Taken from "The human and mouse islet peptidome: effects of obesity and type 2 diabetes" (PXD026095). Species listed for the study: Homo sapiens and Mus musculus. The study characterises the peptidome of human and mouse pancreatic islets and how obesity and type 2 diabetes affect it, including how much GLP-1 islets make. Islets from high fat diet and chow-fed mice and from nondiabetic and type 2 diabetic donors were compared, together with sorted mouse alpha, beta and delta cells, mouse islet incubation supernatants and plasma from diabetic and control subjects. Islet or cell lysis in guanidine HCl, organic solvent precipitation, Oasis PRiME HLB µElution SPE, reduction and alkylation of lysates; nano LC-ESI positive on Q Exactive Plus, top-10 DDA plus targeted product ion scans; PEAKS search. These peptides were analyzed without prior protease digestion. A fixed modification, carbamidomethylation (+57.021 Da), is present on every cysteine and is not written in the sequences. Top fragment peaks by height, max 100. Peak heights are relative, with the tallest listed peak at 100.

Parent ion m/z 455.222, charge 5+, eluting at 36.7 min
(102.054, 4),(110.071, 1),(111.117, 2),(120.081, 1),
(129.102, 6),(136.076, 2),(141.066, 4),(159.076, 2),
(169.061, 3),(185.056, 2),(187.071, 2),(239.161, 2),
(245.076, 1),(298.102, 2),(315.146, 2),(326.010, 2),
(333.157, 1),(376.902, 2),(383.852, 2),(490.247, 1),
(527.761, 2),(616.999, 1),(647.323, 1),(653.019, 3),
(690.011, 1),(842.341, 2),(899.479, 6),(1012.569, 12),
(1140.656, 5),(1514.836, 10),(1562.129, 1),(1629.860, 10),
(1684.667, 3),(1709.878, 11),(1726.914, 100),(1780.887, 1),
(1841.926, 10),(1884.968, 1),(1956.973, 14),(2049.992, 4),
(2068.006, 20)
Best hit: EGEDDPDRSMKLSFRTRAY-(amid)
ID confidence: 99%
Modified residues: amidation on the C-terminus
Theoretical neutral mass: 2271.0702 Da
Matched intensity: 82%
From protein: Chromogranin-A (Chga, P26339)
Order taken from the database: E1-G2, R8-M10, S13-Y19
Marked peaks: 102.054 a1 | 120.081 immonium F | 136.076 immonium Y | 159.076 a2 | 169.061 b2-H2O | 187.071 b2 | 245.076 int. ED | 298.102 b3-H2O | 899.479 y7 | 1012.569 y8 | 1140.656 y9 | 1514.836 y12 | 1629.860 y13 | 1709.878 y14-NH3 | 1726.914 y14 | 1841.926 y15 | 1956.973 y16 | 2068.006 y17-H2O